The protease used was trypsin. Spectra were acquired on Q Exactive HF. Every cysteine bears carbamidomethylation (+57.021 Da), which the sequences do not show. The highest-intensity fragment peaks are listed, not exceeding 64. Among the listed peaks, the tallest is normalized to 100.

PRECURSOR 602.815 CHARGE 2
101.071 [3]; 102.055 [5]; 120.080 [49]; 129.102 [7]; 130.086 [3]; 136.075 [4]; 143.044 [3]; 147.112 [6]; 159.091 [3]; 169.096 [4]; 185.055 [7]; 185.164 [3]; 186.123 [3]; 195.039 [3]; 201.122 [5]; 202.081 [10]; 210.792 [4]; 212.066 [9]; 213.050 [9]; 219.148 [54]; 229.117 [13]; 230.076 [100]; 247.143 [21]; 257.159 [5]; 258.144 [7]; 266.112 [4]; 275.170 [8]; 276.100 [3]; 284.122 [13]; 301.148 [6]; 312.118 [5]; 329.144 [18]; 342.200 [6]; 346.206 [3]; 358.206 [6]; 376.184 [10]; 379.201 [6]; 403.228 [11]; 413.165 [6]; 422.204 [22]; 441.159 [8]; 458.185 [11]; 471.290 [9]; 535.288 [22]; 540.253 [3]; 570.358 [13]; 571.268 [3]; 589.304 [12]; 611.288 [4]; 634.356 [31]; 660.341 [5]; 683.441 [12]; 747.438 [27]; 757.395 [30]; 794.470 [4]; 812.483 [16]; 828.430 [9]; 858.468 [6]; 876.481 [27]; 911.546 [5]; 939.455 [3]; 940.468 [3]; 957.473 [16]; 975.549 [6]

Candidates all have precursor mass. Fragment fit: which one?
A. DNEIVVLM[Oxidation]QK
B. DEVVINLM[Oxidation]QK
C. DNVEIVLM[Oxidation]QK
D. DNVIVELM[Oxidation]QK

C; DNVEIVLM[Oxidation]QK.

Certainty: 99%
Identified fragments: 101.071 imm(Q), 102.055 imm(E), 129.102 y(1)-18, 130.086 y(1)-17, 147.112 y(1), 201.122 internal-VE-28, 202.081 a(2), 212.066 b(2)-18, 213.050 b(2)-17, 229.117 internal-VE, 230.076 b(2), 257.159 y(2)-18, 258.144 y(2)-17, 275.170 y(2), 276.100 internal-M[Oxidation]Q, 301.148 a(3), 312.118 b(3)-17, 329.144 b(3), 342.200 internal-VEI, 358.206 y(3)-64, 422.204 y(3), 441.159 b(4)-17, 458.185 b(4), 471.290 y(4)-64, 535.288 y(4), 570.358 y(5)-64, 571.268 b(5), 634.356 y(5), 683.441 y(6)-64, 747.438 y(6), 812.483 y(7)-64, 858.468 y(7)-18, 876.481 y(7), 911.546 y(8)-64, 975.549 y(8)